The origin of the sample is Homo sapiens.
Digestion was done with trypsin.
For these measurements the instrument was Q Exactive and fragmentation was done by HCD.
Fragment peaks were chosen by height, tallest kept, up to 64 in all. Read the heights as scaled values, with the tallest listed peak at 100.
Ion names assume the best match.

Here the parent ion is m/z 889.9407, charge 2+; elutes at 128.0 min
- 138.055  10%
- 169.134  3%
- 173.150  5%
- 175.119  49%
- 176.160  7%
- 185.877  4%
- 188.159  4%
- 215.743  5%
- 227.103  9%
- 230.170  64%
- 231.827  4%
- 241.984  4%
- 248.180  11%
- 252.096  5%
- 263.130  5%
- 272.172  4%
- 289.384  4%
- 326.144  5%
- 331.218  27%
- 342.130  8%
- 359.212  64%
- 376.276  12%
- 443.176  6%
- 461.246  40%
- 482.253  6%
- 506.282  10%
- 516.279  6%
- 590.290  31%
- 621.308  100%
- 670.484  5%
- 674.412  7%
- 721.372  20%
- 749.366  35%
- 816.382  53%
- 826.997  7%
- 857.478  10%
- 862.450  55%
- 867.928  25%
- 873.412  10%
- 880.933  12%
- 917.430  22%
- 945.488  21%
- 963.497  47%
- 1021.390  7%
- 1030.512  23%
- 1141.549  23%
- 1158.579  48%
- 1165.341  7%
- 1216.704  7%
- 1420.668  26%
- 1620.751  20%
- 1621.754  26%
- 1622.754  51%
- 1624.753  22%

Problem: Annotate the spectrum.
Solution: 175.119 y1, 461.246 y4, 590.290 y5, 816.382 y7, 917.430 y8, 1030.512 y9, 1158.579 y10, 1420.668 y12, 359.212 b1, 506.282 b2, 621.308 b3, 749.366 b4, 862.450 b5, 963.497 b6, 1141.549 y10-NH3, 945.488 b6-H2O, 331.218 a1, 721.372 a4, 880.933 p-H2O²⁺, 227.103 internal PE, 443.176 internal PEES, 230.170 whole tag

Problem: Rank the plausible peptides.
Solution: (tmt)-EFDQLTPEESQAR
Match probability: 99%

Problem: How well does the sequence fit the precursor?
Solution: With a calculated m/z of 889.9416, the error comes to -1.0 ppm.